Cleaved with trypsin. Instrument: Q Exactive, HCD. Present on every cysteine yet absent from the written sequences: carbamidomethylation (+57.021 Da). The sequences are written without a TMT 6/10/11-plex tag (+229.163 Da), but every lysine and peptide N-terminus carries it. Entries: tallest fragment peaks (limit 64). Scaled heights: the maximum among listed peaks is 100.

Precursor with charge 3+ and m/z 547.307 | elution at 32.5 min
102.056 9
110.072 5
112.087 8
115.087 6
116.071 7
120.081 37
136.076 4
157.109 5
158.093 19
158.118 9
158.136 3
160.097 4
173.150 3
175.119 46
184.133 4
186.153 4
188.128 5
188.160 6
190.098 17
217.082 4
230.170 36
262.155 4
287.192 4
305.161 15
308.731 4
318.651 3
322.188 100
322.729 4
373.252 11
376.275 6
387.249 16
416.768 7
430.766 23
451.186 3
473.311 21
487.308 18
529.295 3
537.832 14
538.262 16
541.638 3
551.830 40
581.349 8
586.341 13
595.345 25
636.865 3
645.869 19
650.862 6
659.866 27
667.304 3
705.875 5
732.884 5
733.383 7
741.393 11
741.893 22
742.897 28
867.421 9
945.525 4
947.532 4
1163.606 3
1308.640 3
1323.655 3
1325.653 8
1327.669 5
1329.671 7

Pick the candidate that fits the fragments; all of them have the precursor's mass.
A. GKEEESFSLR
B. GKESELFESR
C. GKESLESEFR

C, that is, GKESLESEFR. Matching the b and y ions to the spectrum gives 5 for A, 9 for B and 13 for C.

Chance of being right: 0.99
Marked peaks: 175.119: y1+ | 322.188: y2+ | 538.262: y4+ | 667.304: y5+ | 867.421: y7+ | 287.192: b1+ | 322.729: b2++ | 387.249: b3++ | 430.766: b4++ | 487.308: b5++ | 551.830: b6++ | 595.345: b7++ | 659.866: b8++ | 157.109: y1-H2O+ | 158.093: y1-NH3+ | 305.161: y2-NH3+ | 586.341: b7-H2O++ | 650.862: b8-H2O++ | 217.082: int ES | 102.056: imm(E) | 112.087: imm(R-NH3) | 120.081: imm(F) | 230.170: whole tag